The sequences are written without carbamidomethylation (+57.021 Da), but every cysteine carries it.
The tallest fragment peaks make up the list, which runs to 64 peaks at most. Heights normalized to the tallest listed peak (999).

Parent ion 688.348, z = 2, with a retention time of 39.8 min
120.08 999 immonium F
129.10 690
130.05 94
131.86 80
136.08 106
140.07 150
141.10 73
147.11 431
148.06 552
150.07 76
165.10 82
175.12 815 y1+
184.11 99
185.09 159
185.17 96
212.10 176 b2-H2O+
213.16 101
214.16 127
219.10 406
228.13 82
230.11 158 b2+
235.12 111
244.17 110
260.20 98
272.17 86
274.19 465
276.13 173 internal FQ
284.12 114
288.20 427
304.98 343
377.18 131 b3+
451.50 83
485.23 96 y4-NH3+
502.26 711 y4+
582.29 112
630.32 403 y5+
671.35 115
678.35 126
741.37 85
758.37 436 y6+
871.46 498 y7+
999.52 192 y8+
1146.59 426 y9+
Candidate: QTFQLQQPTER
How sure: 0.99
Runners-up: -
Modifications: none
Chemical formula: C59H94N18O20
Calculated mass: 1374.6892 Da
Share of listed intensity explained: 48%
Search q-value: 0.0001
Protein: DNA helicase MCM9 (Mcm9, Q2KHI9)
Precursor neutral mass: 1374.681 Da

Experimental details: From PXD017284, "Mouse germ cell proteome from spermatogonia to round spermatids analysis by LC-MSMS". The biological material was derived from Mus musculus. Sample details: material: male germ cells; fraction: fraction 2. The protein sample was treated with trypsin for digestion. Instrument = Q Exactive HF; fragmentation = HCD.